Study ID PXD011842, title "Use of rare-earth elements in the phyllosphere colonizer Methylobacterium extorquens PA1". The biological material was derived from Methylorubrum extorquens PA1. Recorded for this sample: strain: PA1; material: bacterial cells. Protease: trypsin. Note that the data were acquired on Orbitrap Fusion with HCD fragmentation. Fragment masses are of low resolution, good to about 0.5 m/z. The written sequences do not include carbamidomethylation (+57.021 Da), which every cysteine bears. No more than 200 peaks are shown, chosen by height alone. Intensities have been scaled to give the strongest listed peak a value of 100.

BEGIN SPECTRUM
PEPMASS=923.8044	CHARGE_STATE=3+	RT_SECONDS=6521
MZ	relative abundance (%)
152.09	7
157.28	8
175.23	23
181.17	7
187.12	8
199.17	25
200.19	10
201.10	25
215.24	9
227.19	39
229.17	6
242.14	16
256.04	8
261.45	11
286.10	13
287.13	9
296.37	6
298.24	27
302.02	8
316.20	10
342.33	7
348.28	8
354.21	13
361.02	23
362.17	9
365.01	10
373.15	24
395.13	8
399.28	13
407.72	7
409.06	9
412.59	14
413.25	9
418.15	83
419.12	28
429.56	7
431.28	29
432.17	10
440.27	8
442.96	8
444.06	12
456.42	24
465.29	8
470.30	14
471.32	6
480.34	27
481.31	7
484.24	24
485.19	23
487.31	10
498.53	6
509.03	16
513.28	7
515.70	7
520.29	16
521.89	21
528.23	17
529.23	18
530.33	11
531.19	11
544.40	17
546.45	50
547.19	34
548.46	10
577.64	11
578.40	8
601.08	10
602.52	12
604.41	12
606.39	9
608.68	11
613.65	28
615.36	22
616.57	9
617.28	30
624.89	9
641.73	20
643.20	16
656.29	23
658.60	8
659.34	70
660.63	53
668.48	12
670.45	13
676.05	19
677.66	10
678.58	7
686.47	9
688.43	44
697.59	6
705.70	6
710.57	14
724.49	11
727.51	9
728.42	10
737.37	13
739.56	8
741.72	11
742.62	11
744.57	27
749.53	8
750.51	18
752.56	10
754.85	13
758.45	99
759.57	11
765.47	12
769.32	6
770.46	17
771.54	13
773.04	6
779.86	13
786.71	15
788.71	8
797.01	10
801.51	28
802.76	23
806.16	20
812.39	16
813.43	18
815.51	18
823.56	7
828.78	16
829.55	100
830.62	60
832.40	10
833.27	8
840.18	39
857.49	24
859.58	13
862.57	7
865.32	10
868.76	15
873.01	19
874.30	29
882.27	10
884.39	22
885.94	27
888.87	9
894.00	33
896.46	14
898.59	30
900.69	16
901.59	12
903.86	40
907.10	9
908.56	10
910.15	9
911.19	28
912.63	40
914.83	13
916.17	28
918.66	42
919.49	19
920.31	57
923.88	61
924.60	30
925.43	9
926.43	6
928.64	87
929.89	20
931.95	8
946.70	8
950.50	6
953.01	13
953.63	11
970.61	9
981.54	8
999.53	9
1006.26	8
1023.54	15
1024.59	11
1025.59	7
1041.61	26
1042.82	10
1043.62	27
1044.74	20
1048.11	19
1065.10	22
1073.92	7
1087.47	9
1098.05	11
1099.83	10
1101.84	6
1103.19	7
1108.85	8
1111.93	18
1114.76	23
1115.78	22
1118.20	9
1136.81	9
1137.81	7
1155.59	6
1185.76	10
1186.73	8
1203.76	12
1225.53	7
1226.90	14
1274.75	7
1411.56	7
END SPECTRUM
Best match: IIATVDDLEALAEDDAADVAVLQGWR (0.99)
Molecular formula: C121H193N31O43; Calculated mass: 2768.3869 Da; Precursor error: +1.6 ppm; Cleavages seen: 19 of 25; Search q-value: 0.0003; Organism: Methylorubrum extorquens; Residues the ladder does not order: L8-E9, L11-A12, E13-D15
Fragment matches:
y1	175.23
y2²⁺	181.17
a2	199.17
b2	227.19
b3	298.24
b4	399.28
y3	418.15
y3 13C	419.12
b5	498.53
y4	546.45
y5	659.34
b7	728.42
y6	758.45
y6 13C	759.57
y14²⁺	773.04
b8-H2O	823.56
y7	829.55
y7 13C	830.62
y17²⁺	900.69
b18-H2O²⁺	912.63
y8	928.64
b9	970.61
b10	1041.61
y9	1043.62
y9 13C	1044.74
y10	1114.76
y11	1185.76
y11 13C	1186.73
b12	1225.53